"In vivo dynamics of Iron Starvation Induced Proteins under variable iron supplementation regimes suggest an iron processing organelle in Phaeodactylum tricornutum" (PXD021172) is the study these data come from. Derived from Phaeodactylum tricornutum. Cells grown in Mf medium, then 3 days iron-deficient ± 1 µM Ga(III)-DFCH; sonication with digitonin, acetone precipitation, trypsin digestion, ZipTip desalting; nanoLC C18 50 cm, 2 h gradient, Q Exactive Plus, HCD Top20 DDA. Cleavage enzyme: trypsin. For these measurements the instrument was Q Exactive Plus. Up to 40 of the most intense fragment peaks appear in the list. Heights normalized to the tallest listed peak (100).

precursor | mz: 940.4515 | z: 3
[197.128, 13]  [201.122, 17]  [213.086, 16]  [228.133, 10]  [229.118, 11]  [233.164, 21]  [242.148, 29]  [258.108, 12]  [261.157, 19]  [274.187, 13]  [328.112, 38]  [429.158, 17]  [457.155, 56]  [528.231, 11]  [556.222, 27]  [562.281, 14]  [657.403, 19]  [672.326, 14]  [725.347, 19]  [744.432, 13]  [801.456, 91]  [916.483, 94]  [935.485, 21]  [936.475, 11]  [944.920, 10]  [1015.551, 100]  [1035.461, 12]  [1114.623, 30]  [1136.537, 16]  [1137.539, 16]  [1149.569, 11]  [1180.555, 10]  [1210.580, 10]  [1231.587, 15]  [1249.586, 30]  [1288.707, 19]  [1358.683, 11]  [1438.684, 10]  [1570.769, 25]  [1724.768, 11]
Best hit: IFDEKTADDLTPDDEVVDGSGNIVVR (confidence 0.90)
PTMs: none | Theoretical neutral mass: 2818.3509 Da | Error: -6.4 ppm | Intensity explained: 73% | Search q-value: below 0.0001
Assignments: 1015.551 [y10]; 916.483 [y9]; 801.456 [y8]; 457.155 [internal-PDDE]; 328.112 [internal-PDD]; 1249.586 [b11]; 1114.623 [y11]; 556.222 [internal-PDDEV]; 1570.769 [y15]; 233.164 [a2]; 657.403 [y6]; 261.157 [b2]; 201.122 [internal-DL-CO]; 429.158 [internal-TPDD]; 213.086 [internal-PD]; 1231.587 [b11-H2O]; 274.187 [y2]; 744.432 [y7]; 1035.461 [b9]; 229.118 [internal-DL]; 1358.683 [y13]; 228.133 [internal-NI]